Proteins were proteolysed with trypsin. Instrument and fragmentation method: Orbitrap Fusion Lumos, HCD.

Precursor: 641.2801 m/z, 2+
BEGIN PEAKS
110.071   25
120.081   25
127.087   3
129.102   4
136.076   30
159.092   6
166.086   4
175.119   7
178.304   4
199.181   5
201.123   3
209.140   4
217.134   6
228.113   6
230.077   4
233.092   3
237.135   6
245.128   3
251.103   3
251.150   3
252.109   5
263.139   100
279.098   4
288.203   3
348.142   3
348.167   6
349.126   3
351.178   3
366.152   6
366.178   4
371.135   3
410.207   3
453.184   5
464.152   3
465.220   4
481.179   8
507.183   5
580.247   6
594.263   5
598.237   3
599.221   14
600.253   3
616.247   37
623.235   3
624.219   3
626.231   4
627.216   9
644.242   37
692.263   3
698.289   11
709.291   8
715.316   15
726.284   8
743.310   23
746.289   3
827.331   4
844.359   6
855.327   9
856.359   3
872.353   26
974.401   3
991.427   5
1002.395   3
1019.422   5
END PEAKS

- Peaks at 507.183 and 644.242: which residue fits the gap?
  The gap is 137.059, which matches histidine (H), residue mass 137.059.

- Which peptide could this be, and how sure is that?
  YDNNHVEFPF, almost certain, 99%

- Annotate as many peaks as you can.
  {"y2": 263.139, "a5": 616.247, "b5": 644.242, "imm. Y": 136.076, "b7": 872.353, "imm. H": 110.071, "imm. F": 120.081, "b6": 743.310, "a6": 715.316, "b5-NH3": 627.216, "b7-NH3": 855.327, "b6-NH3": 726.284, "int(DNNH)": 481.179, "int(NNH)": 366.152, "int(HVE-H2O)": 348.167, "int(HV)": 237.135, "a7": 844.359, "b8": 1019.422, "b4": 507.183, "a8": 991.427, "int(NH)": 252.109, "int(HVE)": 366.178, "int(NNHV)": 465.220, "y1": 166.086, "int(HV-CO)": 209.140, "b2": 279.098, "b5-H2O": 626.231, "int(DN)": 230.077, "a2": 251.103, "y2-H2O": 245.128, "int(NHV)": 351.178, "b8-NH3": 1002.395, "y3": 410.207}

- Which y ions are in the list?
  y1, y2 and y3.

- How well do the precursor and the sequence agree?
  Against the calculated m/z of 641.2804, the error is -0.4 ppm.

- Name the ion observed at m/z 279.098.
  Peak m/z 279.098 -> b2: the first 2 residues (YD), charge 1+.

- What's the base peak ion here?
  The ion y2 accounts for m/z 263.139: the last 2 residues (PF), charge 1+.